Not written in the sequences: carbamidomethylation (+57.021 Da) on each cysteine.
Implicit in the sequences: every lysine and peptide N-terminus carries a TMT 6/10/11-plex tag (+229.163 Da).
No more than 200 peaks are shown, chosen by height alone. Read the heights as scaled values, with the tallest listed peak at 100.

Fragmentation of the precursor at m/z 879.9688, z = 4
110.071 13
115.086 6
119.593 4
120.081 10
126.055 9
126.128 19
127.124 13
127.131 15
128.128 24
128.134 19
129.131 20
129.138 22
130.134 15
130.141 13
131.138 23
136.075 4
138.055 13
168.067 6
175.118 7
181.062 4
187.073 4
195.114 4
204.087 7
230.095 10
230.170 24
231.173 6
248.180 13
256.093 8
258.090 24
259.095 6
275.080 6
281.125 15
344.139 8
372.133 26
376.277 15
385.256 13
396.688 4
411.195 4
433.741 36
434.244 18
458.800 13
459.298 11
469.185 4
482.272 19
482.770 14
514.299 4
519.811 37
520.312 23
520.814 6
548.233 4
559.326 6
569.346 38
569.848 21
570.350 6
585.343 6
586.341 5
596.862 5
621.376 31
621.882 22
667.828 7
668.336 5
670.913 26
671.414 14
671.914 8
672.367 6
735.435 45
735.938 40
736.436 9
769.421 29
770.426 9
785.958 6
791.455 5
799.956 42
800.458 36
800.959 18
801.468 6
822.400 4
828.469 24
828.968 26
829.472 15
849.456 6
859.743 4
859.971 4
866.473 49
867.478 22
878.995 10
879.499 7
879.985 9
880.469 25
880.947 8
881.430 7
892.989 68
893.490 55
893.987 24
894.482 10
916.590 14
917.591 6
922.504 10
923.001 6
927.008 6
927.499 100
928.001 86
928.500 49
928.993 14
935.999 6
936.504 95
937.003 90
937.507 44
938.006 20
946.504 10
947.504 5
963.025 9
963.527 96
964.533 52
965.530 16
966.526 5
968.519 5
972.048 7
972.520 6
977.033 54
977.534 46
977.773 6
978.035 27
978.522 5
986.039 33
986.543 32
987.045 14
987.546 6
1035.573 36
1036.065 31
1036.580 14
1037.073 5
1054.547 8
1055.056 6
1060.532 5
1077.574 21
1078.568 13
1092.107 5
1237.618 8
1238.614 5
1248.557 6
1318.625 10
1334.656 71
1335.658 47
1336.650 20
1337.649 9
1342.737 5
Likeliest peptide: ETVKPVEVEEGESVVLPCNPPPSAEPLR
ID confidence: 0.99
Mods: only the fixed ones
Formula: C149[13C]8H256N36[15N]2O50S
Precursor mass error: -3.6 ppm
Intensity explained: 80%
Bond coverage: 21 of 27
Measured neutral mass: 3515.846 Da
Residues the ladder does not order: E1-V3, P5-E7, P17-C18, P26-L27
Peak labels: reporter ion at 126.128; reporter ion at 127.124; reporter ion at 127.131; reporter ion at 128.128; reporter ion at 128.134; reporter ion at 129.131; reporter ion at 129.138; reporter ion at 130.134; reporter ion at 130.141; reporter ion at 131.138; y1 at 175.118; EG internal at 187.073; PP internal at 195.114; PC-28 internal at 230.095; whole tag at 230.170; whole tag iso1 at 231.173; PC internal at 258.090; EE internal at 259.095; CN internal at 275.080; PCN internal at 372.133; y3 at 385.256; y8^2 at 433.741; y8^2 iso1 at 434.244; b4^2 at 458.800; b4^2 iso1 at 459.298; PCNP internal at 469.185; y9^2 at 482.272; y9^2 iso1 at 482.770; y4 at 514.299; b3 at 559.326; y5 at 585.343; b7^2 at 621.376; b7^2 iso1 at 621.882; y12^2 at 667.828; b8^2 at 670.913; b8^2 iso1 at 671.414; b8^2 iso2 at 671.914; y6 at 672.367; b9^2 at 735.435; b9^2 iso1 at 735.938; b9^2 iso2 at 736.436; y7 at 769.421; y7 iso1 at 770.426; b10^2 at 799.956; b10^2 iso1 at 800.458; b10^2 iso2 at 800.959; b10^2 iso3 at 801.468; b11^2 at 828.469; b11^2 iso1 at 828.968; b11^2 iso2 at 829.472; y8-17 at 849.456; y8 at 866.473; y8 iso1 at 867.478; b12^2 at 892.989; b12^2 iso1 at 893.490; b12^2 iso2 at 893.987; b12^2 iso3 at 894.482; b4 at 916.590; b4 iso1 at 917.591; b13-18^2 at 927.499; b13-18^2 iso1 at 928.001; b13-18^2 iso2 at 928.500; b13^2 at 936.504; b13^2 iso1 at 937.003; b13^2 iso2 at 937.507; b13^2 iso3 at 938.006; y9-17 at 946.504; y9-17 iso1 at 947.504; y9 at 963.527; y9 iso1 at 964.533; y9 iso2 at 965.530; y9 iso3 at 966.526; b14-18^2 at 977.033; b14-18^2 iso1 at 977.534; b14-18^2 iso2 at 978.035; b14^2 at 986.039; b14^2 iso1 at 986.543; b14^2 iso2 at 987.045; b14^2 iso3 at 987.546; b15^2 at 1035.573; y10-17 at 1060.532; y10 at 1077.574; y10 iso1 at 1078.568; b16^2 at 1092.107; y12 at 1334.656; y12 iso1 at 1335.658; y12 iso2 at 1336.650; y12 iso3 at 1337.649

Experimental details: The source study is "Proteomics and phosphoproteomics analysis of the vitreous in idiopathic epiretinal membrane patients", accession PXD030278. Taxonomy: Homo sapiens. Recorded for this sample: material: vitreous humor. Proteolysis was carried out with trypsin. How were the spectra acquired? On Orbitrap Exploris 480, using HCD.